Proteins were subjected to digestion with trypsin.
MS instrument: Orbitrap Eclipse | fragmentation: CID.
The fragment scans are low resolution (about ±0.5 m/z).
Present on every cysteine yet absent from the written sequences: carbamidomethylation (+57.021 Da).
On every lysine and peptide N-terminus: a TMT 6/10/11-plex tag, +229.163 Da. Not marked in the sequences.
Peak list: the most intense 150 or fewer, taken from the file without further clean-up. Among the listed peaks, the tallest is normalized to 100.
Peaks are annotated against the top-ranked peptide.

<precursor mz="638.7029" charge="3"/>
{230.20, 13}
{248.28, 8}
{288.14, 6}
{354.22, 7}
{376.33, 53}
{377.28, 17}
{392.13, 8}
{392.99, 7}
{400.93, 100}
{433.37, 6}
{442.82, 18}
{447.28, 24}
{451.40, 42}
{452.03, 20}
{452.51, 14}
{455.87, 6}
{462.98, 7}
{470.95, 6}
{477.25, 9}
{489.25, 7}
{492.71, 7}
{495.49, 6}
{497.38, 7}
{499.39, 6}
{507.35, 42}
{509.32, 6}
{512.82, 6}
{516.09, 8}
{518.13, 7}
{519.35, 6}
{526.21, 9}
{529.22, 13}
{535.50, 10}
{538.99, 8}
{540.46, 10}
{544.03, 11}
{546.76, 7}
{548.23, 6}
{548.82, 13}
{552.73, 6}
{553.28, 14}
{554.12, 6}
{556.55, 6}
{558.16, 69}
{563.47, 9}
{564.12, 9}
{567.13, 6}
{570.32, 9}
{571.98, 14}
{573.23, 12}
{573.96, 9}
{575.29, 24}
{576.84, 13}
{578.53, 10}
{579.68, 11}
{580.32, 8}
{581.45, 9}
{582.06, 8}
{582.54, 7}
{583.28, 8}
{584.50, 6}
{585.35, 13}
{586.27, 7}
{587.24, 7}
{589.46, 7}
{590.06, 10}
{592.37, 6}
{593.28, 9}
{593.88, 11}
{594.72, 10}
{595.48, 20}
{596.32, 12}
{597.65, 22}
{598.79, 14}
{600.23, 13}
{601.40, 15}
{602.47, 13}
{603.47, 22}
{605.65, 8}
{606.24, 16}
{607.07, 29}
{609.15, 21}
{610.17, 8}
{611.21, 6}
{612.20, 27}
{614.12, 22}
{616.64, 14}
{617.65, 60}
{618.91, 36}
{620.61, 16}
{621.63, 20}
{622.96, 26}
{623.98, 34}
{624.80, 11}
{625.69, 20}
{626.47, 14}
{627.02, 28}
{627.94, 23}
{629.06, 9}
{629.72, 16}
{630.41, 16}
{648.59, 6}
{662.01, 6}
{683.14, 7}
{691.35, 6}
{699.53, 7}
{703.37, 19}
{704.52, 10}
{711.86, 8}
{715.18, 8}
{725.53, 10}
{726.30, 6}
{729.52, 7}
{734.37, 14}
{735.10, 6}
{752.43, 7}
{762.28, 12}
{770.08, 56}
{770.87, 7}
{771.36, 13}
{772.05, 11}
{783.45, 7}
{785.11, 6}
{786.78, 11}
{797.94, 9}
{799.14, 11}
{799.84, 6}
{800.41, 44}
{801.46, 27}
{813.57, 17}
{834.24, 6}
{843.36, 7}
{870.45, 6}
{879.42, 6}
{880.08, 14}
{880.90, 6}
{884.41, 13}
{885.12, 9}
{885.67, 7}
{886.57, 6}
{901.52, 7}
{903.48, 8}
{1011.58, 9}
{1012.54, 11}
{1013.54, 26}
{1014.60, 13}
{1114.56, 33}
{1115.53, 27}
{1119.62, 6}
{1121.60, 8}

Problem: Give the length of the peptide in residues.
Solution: It contains 13 residues.

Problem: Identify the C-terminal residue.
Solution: Lysine, written K.

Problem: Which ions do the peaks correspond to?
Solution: 376.33 (y1+ +K), 447.28 (y2+ +A), 575.29 (y3+ +Q), 703.37 (y4+ +Q), 800.41 (y5+ +P), 400.93 (y5++), 901.52 (y6+ +T), 451.40 (y6++), 529.22 (b3+ +AVE), 771.36 (b5+ +IE), 884.41 (b6+ +I), 1013.54 (b7+ +E), 507.35 (b7++), 1114.56 (b8+ +T), 558.16 (b8++), 734.37 (b11++ +PQQ), 770.08 (b12++ +A), 783.45 (y5-NH3+), 377.28 (y1+ isotope), 704.52 (y4+ isotope), 801.46 (y5+ isotope), 1014.60 (b7+ isotope), 1115.53 (b8+ isotope)

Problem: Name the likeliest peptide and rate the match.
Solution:
* AVEIEIETPQQAK - firm

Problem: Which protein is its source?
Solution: DNA repair protein complementing XP-C cells homolog (Xpc, P51612), residues 158 to 170.

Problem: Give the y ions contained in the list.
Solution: y1, y2, y3, y4, y5 and y6.